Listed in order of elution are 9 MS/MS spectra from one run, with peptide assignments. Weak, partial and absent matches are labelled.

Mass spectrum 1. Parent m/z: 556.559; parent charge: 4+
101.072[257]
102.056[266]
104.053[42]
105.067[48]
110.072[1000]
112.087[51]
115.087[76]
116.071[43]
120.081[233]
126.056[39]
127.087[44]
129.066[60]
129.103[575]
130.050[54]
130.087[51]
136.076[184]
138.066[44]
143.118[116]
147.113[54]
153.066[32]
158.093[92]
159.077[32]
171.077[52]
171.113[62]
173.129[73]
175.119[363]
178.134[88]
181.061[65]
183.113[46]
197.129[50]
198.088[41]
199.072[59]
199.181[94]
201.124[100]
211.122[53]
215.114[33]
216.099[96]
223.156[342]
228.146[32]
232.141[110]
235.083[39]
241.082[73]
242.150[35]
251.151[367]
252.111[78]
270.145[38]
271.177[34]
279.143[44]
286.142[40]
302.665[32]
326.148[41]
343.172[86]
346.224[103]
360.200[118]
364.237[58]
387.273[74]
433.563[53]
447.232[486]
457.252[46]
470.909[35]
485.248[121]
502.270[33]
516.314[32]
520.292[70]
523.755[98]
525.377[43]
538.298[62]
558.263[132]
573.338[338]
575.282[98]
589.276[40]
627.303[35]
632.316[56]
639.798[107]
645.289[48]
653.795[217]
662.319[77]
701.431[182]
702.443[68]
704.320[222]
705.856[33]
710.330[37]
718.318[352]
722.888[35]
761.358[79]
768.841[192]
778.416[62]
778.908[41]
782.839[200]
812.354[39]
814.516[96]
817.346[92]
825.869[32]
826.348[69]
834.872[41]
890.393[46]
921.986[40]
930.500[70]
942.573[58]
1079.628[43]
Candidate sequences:
  HLISSLQNHNHQLKGEVLR (0.99)
Interpreted peaks:
  101.07 Imm-Q
  102.06 Imm-E
  110.07 Imm-H
  112.09 Imm-R-NH3
  158.09 y1-NH3
  175.12 y1
  223.16 a2
  251.15 b2
  271.18 y2-NH3
  286.14 internal-GEV
  346.22 b3-H2O
  364.24 b3
  387.27 y3
  516.31 y4
  520.29 b5-H2O
  538.30 b5
  573.34 y5
  632.32 b11-H2O(2+)
  701.43 y6
  722.89 y12(2+)
  778.42 y13-NH3(2+)
  814.52 y7
  921.99 y16-NH3(2+)
  930.50 y16(2+)
  942.57 y8
  1079.63 y9

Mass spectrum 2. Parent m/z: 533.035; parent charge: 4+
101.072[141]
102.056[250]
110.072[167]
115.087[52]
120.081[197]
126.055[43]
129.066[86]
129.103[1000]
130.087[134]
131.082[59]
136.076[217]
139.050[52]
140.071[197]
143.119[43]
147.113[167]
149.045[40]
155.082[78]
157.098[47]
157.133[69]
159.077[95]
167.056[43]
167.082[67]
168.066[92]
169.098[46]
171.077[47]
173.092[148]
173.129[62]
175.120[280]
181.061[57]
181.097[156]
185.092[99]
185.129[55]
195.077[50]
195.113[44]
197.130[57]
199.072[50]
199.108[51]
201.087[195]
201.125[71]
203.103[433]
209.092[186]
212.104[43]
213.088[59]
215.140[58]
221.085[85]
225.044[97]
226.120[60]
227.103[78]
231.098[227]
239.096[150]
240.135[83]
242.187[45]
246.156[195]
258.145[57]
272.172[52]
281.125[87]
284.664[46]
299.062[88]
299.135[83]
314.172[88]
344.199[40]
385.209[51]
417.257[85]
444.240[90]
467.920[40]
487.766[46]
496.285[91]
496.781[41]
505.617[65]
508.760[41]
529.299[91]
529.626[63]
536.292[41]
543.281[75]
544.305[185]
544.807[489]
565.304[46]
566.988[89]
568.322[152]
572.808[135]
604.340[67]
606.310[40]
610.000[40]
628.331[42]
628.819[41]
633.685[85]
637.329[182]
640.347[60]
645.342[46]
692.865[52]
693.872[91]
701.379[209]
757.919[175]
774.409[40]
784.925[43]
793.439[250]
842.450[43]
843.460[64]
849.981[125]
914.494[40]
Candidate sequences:
  TEAEIALKEKEAENERLR (0.99)
Interpreted peaks:
  102.06 Imm-E
  175.12 y1
  203.10 a2
  213.09 b2-H2O
  231.10 b2
  314.17 internal-AEI
  344.20 y5(2+)
  385.21 internal-AEIA
  444.24 y7(2+)
  467.92 y11(3+)
  505.62 y12(3+)
  508.76 y8(2+)
  529.30 y13(3+)
  566.99 y14(3+)
  572.81 y9(2+)
  610.00 y15(3+)
  628.33 y10-H2O(2+)
  628.82 y10-NH3(2+)
  633.69 y16(3+)
  637.33 y10(2+)
  692.87 y11-NH3(2+)
  701.38 y11(2+)
  757.92 y12(2+)
  784.93 y13-NH3(2+)
  793.44 y13(2+)
  849.98 y14(2+)
  914.49 y15(2+)

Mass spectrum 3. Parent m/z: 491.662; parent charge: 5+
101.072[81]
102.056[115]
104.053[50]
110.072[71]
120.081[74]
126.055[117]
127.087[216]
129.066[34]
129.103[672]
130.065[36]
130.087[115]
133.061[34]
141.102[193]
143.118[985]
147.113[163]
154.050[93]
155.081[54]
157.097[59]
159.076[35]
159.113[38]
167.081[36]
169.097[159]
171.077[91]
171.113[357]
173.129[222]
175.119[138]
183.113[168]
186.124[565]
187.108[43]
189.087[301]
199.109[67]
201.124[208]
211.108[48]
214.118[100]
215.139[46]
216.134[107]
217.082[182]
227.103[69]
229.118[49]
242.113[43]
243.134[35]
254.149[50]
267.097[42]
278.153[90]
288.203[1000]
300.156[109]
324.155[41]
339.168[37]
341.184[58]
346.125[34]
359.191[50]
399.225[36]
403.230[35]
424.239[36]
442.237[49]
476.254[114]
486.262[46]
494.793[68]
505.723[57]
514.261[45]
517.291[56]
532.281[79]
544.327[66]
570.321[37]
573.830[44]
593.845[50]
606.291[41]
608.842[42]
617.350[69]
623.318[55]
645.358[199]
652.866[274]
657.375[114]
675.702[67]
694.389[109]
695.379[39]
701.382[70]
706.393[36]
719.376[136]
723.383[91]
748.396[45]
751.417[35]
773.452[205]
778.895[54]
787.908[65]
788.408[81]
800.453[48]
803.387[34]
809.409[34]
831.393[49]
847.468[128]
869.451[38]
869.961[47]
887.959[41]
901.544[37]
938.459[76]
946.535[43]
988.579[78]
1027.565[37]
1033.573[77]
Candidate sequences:
  NVSEELDRTPPEVSKKLEDIR (0.99)
Interpreted peaks:
  102.06 Imm-E
  175.12 y1
  186.12 a2
  214.12 b2
  288.20 y2
  324.16 internal-PPE
  346.13 internal-SEE
  403.23 y3
  494.79 y8(2+)
  514.26 y4-H2O
  544.33 y9(2+)
  645.36 y5
  657.38 y11(2+)
  675.70 y17(3+)
  773.45 y6
  901.54 y7
  988.58 y8

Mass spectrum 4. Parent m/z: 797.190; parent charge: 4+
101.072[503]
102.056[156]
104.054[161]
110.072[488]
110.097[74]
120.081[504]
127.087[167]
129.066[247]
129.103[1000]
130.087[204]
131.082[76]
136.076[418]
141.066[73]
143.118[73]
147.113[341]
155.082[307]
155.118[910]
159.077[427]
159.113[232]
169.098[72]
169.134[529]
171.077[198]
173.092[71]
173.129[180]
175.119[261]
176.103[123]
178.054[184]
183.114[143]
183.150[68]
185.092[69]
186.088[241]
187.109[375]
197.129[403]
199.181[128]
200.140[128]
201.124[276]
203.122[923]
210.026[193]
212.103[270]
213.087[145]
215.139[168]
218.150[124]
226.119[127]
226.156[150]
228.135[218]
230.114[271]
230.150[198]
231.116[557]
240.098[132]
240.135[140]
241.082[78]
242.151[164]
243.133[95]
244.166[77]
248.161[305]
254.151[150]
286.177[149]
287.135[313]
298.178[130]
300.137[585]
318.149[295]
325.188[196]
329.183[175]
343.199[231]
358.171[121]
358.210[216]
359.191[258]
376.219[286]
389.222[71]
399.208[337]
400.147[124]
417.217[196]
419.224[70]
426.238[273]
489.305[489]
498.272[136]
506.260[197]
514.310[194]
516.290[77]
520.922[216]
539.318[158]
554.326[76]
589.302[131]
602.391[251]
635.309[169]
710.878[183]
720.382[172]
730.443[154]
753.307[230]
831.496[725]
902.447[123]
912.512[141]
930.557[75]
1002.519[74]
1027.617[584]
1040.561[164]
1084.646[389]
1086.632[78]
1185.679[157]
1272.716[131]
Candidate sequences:
  VMSVVQTKPVQTSAVTGQASTGPVTQIIQTK picked at isotope +1 (0.90)
Interpreted peaks:
  101.07 Imm-Q
  104.05 Imm-M
  129.10 y1-H2O
  130.09 y1-NH3
  147.11 y1
  203.12 a2
  230.15 y2-H2O
  231.12 b2
  248.16 y2
  254.15 internal-GPV
  286.18 internal-SVV
  287.14 internal-TGQ
  298.18 internal-PVT
  300.14 b3-H2O
  318.15 b3
  325.19 internal-PVQ
  329.18 internal-VQT
  343.20 internal-TQI
  358.17 internal-TGQA
  358.21 y3-H2O
  359.19 y3-NH3
  376.22 y3
  389.22 a4
  399.21 b4-H2O
  417.22 b4
  426.24 internal-PVQT
  489.31 y4
  498.27 b5-H2O
  514.31 y9(2+)
  516.29 b5
  539.32 internal-PVTQI
  602.39 y5
  720.38 b14-NH3(2+)
  730.44 y6
  831.50 y7
  930.56 y8
  1027.62 y9
  1084.65 y10
  1185.68 y11
  1272.72 y12

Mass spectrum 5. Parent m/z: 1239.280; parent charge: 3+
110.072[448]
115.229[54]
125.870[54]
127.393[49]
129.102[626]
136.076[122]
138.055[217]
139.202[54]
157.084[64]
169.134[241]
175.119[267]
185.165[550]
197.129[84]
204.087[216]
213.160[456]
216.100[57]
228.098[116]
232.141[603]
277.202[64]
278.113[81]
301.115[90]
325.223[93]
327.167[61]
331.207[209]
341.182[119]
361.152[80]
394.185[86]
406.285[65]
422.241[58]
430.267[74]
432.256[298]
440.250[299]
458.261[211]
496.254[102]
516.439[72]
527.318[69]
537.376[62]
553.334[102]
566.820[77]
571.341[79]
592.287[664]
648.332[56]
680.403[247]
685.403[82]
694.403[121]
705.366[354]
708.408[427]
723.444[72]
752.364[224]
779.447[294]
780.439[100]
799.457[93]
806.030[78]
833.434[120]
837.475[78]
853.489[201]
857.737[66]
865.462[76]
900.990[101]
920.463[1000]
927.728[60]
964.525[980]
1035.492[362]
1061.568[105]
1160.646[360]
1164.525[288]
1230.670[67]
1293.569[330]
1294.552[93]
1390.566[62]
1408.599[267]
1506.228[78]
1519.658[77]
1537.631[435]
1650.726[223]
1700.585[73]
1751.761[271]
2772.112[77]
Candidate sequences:
  VLSGTIHAGQPVKVLGENYTLEDEEDSQIC(+57.02)TVGR picked at isotope +1 (0.80)
  VLSGTIHAGQPVKVLGEN(+0.98)YTLEDEEDSQIC(+57.02)TVGR (0.10)
A deamidated peptide is hard to tell from a heavier isotope of the unmodified one.
Interpreted peaks for the leading candidate:
  110.07 Imm-H
  136.08 Imm-Y
  169.13 internal-PV-CO
  175.12 y1
  185.17 a2
  197.13 internal-PV
  213.16 b2
  216.10 internal-SQ
  232.14 y2
  278.11 internal-NY
  301.12 internal-GEN
  325.22 internal-PVK
  331.21 y3
  361.15 internal-C(+57.02)TV
  394.19 internal-HAGQ
  430.27 a5
  432.26 y4
  440.25 b5-H2O
  458.26 b5
  537.38 internal-PVKVL
  553.33 b6-H2O
  571.34 b6
  592.29 y5
  685.40 b14-H2O(2+)
  694.40 b14(2+)
  705.37 y6
  708.41 b7
  779.45 b8
  833.43 y7
  900.99 b18(2+)
  920.46 y8
  964.53 b10
  1035.49 y9
  1061.57 b11
  1160.65 b12
  1164.53 y10
  1293.57 y11
  1390.57 y12-H2O
  1408.60 y12
  1519.66 y13-H2O
  1537.63 y13
  1650.73 y14
  1751.76 y15

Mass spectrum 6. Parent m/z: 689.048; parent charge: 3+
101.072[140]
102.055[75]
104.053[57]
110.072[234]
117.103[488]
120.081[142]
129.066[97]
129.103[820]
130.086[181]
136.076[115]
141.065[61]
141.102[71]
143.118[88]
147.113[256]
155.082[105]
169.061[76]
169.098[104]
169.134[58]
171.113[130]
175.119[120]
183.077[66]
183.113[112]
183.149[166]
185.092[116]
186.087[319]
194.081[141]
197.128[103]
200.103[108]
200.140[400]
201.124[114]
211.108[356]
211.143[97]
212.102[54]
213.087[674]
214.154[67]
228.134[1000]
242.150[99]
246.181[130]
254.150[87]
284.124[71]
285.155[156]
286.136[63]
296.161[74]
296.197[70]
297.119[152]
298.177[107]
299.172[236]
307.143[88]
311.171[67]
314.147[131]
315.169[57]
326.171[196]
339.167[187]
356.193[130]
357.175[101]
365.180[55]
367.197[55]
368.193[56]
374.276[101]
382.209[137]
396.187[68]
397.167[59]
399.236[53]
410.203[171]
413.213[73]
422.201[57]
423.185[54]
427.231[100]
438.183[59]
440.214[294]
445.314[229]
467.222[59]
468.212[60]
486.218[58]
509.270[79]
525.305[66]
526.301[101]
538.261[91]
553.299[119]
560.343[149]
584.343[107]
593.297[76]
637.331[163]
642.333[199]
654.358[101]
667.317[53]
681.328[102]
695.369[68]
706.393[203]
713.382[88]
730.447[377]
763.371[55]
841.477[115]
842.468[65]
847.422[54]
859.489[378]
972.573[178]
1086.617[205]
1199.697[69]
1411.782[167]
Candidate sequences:
  VQANLGAPDINIEGLDAKVK (0.99)
Interpreted peaks:
  101.07 Imm-Q
  102.06 Imm-E
  129.10 y1-H2O
  130.09 y1-NH3
  147.11 y1
  200.14 a2
  211.11 b2-NH3
  228.13 b2
  242.15 internal-LGA
  246.18 y2
  284.12 internal-APD
  285.16 internal-NLG
  299.17 b3
  314.15 internal-QAN
  315.17 internal-DAK
  326.17 internal-PDI
  339.17 internal-NIE-H2O
  356.19 internal-ANLG
  357.18 internal-NIE
  374.28 y3
  396.19 b4-NH3
  413.21 b4
  427.23 internal-QANL
  440.21 internal-PDIN
  445.31 y4
  509.27 b5-NH3
  526.30 b5
  553.30 internal-PDINI
  560.34 y5
  637.33 b7-NH3
  654.36 b7
  706.39 y13(2+)
  730.45 y7
  841.48 y8-H2O
  842.47 y8-NH3
  859.49 y8
  972.57 y9
  1086.62 y10
  1199.70 y11
  1411.78 y13

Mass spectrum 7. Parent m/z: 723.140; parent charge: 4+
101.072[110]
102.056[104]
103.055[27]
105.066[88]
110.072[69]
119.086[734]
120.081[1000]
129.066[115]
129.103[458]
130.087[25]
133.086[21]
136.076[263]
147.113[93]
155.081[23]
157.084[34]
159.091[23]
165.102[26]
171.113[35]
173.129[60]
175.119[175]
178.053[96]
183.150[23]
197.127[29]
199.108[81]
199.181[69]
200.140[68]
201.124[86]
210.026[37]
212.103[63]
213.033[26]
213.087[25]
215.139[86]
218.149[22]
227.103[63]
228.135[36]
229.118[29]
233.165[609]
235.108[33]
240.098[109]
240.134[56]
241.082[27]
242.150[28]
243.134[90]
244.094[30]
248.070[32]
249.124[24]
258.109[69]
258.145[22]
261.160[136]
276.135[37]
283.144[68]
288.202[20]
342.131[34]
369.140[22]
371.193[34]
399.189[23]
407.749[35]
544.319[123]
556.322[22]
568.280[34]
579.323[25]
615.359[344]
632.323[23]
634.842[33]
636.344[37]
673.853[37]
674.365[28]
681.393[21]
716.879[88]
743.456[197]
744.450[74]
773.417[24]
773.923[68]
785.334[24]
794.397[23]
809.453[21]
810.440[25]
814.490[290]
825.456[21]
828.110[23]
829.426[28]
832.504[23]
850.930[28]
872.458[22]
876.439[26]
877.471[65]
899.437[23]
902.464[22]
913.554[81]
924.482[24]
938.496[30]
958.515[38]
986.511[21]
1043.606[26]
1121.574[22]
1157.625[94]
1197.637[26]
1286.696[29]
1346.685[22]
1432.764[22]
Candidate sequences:
  FIEQEKAKLEQLFQDEVAKAQQLR (0.99)
Interpreted peaks:
  101.07 Imm-Q
  102.06 Imm-E
  120.08 Imm-F
  171.11 internal-VA
  175.12 y1
  200.14 internal-KA
  201.12 internal-EV-CO
  215.14 internal-IE-CO
  229.12 internal-EV
  233.17 a2
  240.10 internal-EQ-H2O
  240.13 internal-EK-H2O
  242.15 internal-QL
  243.13 internal-IE
  244.09 internal-QD
  258.11 internal-EQ
  258.15 internal-EK
  261.16 b2
  276.14 internal-FQ
  288.20 y2
  371.19 internal-IEQ
  407.75 y7(2+)
  544.32 y4
  579.32 y10(2+)
  615.36 y5
  634.84 y11-NH3(2+)
  716.88 y12(2+)
  743.46 y6
  773.42 y13(2+)
  814.49 y7
  913.55 y8
  924.48 b15(2+)
  958.52 y16(2+)
  1157.63 y10
  1432.76 y12

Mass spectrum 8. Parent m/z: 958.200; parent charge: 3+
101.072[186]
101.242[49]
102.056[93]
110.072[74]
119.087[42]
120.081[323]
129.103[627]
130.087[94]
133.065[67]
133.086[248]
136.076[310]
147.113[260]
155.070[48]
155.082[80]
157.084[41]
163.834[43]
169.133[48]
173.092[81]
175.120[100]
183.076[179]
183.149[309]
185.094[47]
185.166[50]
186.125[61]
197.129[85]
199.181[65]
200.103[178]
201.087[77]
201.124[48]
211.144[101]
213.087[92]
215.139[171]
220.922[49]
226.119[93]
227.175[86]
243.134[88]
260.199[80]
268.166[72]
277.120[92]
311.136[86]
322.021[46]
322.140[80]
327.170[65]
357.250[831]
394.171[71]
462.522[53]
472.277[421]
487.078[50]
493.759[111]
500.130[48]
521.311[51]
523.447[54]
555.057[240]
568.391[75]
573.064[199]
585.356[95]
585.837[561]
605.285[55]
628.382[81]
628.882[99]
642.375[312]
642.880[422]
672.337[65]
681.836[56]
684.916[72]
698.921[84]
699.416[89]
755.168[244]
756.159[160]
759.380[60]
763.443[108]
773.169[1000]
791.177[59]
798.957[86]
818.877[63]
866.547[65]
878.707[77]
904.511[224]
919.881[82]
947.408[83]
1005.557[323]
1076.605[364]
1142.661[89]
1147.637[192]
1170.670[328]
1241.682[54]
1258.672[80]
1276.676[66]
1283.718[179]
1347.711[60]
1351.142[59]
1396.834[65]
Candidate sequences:
  KGIIRPGTAFELLEAQ(+0.98)AATGYVIDPIK (0.98)
Interpreted peaks:
  102.06 Imm-E
  120.08 Imm-F
  129.10 y1-H2O
  130.09 y1-NH3
  136.08 Imm-Y
  147.11 y1
  155.08 internal-PG
  173.09 internal-TA
  183.08 internal-EA-H2O
  183.15 internal-PI-CO
  185.09 internal-DP-CO
  186.13 b2
  199.18 internal-II-CO
  201.09 internal-EA
  211.14 internal-PI
  213.09 internal-DP
  215.14 internal-EL-CO
  227.18 internal-II
  243.13 internal-EL
  260.20 y2
  277.12 internal-FE
  322.14 internal-TGY
  357.25 y3
  472.28 y4
  521.31 b10(2+)
  568.39 b5
  585.36 y5
  585.84 b11(2+)
  642.38 b12(2+)
  642.88 b12(2+)+i
  698.92 b13(2+)
  763.44 b14(2+)
  798.96 b15(2+)
  904.51 y8
  1005.56 y9
  1076.61 y10
  1147.64 y11
  1170.67 b11
  1258.67 b24(2+)
  1276.68 y12
  1347.71 y13
  1396.83 b13

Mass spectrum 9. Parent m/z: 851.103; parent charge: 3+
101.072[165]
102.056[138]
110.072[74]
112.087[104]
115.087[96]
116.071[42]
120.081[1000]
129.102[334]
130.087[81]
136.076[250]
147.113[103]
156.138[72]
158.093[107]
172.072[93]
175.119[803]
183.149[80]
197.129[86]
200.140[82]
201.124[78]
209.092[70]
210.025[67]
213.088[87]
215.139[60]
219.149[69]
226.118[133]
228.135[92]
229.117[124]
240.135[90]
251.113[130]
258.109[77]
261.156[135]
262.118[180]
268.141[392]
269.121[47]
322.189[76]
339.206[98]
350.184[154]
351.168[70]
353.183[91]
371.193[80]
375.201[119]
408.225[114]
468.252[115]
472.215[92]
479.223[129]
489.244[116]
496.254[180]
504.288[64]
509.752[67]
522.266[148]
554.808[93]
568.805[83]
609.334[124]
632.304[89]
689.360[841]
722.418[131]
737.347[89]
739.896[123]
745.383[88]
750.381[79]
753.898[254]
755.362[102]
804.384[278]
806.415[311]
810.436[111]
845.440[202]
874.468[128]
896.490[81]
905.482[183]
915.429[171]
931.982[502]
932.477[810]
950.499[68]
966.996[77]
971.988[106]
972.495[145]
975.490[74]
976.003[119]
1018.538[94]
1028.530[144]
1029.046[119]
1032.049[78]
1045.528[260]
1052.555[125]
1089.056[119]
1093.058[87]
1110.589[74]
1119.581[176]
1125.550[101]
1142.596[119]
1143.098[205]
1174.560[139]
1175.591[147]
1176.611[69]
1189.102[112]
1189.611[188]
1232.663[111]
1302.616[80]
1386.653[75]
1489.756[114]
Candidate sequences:
  (-17.03)-QRVELLERELQELQDSLNAER (0.90)
Interpreted peaks:
  101.07 Imm-Q
  102.06 Imm-E
  112.09 Imm-R-NH3
  158.09 y1-NH3
  175.12 y1
  200.14 internal-LN-CO
  201.12 internal-SL
  228.14 internal-LN
  229.12 internal-VE
  251.11 b2-NH3
  258.11 internal-QE
  268.14 b2
  350.18 b3-NH3
  353.18 internal-ELQ-H2O
  371.19 internal-ELQ
  375.20 y3
  468.25 a4
  472.22 y4-NH3
  479.22 b4-NH3
  489.24 y4
  496.25 b4
  504.29 b8(2+)
  568.81 b9(2+)
  609.33 b5
  689.36 y6
  722.42 b6
  745.38 b12-NH3(2+)
  753.90 b12(2+)
  804.38 y7
  810.44 b13(2+)
  845.44 parent-NH3(3+)
  874.47 b14(2+)
  915.43 y8-NH3
  931.98 b15(2+)
  932.48 b15(2+)+i
  967.00 b16-NH3(2+)
  971.99 y16(2+)
  972.50 y16(2+)+i
  975.49 b16(2+)
  1028.53 y17(2+)
  1032.05 b17(2+)
  1045.53 y9
  1089.06 b18(2+)
  1093.06 y18(2+)
  1119.58 b9-NH3
  1142.60 y19(2+)
  1143.10 y19(2+)+i
  1174.56 y10
  1189.10 b20(2+)
  1189.61 b20(2+)+i
  1232.66 b10-NH3
  1302.62 y11
  1489.76 b12-NH3

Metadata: In terms of species, the sample is from Homo sapiens. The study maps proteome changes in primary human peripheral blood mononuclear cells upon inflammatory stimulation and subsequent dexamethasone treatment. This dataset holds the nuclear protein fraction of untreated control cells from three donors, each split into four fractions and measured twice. The protein sample was treated with trypsin for digestion. Dissociation method: HCD.